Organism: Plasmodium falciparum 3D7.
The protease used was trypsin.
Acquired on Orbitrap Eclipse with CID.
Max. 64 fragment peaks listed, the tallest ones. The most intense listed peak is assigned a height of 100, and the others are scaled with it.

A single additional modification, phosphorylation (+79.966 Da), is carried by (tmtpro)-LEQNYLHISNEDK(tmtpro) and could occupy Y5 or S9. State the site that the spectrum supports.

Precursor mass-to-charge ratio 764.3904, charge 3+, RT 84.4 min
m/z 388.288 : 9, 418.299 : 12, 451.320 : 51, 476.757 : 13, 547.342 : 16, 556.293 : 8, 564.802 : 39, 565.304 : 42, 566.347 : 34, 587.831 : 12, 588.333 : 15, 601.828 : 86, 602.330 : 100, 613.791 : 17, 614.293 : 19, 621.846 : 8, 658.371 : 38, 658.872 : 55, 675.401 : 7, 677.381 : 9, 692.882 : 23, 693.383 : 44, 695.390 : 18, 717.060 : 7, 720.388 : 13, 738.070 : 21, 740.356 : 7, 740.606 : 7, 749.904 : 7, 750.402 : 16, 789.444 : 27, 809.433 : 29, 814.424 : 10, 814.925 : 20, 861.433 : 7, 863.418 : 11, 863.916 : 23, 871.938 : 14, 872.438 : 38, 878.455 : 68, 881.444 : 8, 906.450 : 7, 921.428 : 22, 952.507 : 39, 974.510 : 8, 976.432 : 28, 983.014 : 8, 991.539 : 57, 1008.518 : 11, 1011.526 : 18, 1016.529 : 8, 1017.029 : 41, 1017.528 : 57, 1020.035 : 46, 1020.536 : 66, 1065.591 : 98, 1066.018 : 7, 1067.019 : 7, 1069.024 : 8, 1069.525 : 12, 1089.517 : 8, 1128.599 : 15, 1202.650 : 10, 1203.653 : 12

Looking at b7++ at 601.828, b5 at 952.507 and b6 at 1065.591, the match is with S9, not with Y5. The site is S9, and the peptide is written (tmtpro)-LEQNYLHIS(ph)NEDK(tmtpro).

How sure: 0.99
Annotated peaks:
451.320  y1
566.347  y2
695.390  y3
809.433  y4
976.432  y5
1089.517  y6
613.791  y7++
418.299  b1
547.342  b2
675.401  b3
789.444  b4
952.507  b5
1065.591  b6
1202.650  b7
601.828  b7++
658.371  b8++
863.418  b11++
677.381  y3-H2O
878.455  y5-H3PO4
991.539  y6-H3PO4
1128.599  y7-H3PO4
564.802  y7-H3PO4++
863.916  y11-H2O++
692.882  b9-H3PO4++
749.904  b10-H3PO4++
814.424  b11-H3PO4++
871.938  b12-H3PO4++
565.304  y7-H3PO4++ isotope
602.330  b7++ isotope
614.293  y7++ isotope
658.872  b8++ isotope
1203.653  b7 isotope